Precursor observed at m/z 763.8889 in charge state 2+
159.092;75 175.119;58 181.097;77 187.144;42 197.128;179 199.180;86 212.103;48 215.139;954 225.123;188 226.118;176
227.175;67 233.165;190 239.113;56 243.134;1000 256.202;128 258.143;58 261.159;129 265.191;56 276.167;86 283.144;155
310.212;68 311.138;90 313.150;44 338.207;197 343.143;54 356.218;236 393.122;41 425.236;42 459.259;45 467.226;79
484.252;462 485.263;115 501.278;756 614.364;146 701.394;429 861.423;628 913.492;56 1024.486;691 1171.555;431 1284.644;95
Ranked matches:
- ELLFYC[+57.0215]SLPQSR[+14.0157] | tentative, 60%
Precursor neutral mass: 1525.763 Da
What each peak is: 199.180 -> internal LL-28 | 215.139 -> a2 | 225.123 -> b2-18 | 226.118 -> internal PQ | 227.175 -> internal LL | 233.165 -> internal LF-28 | 243.134 -> b2 | 261.159 -> internal LF | 276.167 -> y2 | 283.144 -> internal FY-28 | 311.138 -> internal FY | 313.150 -> internal PQS | 338.207 -> b3-18 | 356.218 -> b3 | 484.252 -> y4-17 | 501.278 -> y4 | 614.364 -> y5 | 701.394 -> y6 | 861.423 -> y7 | 1024.486 -> y8 | 1171.555 -> y9 | 1284.644 -> y10

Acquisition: Material from Mus musculus was analysed. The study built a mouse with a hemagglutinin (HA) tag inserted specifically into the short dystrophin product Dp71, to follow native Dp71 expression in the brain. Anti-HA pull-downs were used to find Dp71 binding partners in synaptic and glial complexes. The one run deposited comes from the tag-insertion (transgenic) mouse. Enzyme used for proteolysis: trypsin. Setup: Q Exactive, HCD.